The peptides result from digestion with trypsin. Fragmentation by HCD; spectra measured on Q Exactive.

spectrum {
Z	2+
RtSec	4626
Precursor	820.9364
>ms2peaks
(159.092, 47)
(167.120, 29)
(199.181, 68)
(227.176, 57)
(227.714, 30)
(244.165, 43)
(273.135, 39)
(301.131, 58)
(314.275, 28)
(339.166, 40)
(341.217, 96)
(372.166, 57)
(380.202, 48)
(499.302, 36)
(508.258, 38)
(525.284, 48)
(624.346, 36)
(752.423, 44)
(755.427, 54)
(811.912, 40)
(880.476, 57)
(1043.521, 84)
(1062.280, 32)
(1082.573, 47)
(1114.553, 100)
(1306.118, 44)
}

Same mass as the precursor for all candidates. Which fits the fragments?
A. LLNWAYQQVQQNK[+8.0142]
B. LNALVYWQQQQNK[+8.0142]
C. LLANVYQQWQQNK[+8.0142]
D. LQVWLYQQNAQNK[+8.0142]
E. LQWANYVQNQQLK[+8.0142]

A; LLNWAYQQVQQNK[+8.0142].

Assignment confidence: confident
Annotation: {"W immonium": 159.092, "a2": 199.181, "b2": 227.176, "int. NW-CO": 273.135, "int. NW": 301.131, "b3": 341.217, "int. NWA": 372.166, "y3-NH3": 380.202, "y4-NH3": 508.258, "y4": 525.284, "y5": 624.346, "y6": 752.423, "y7": 880.476, "y8": 1043.521, "y9": 1114.553}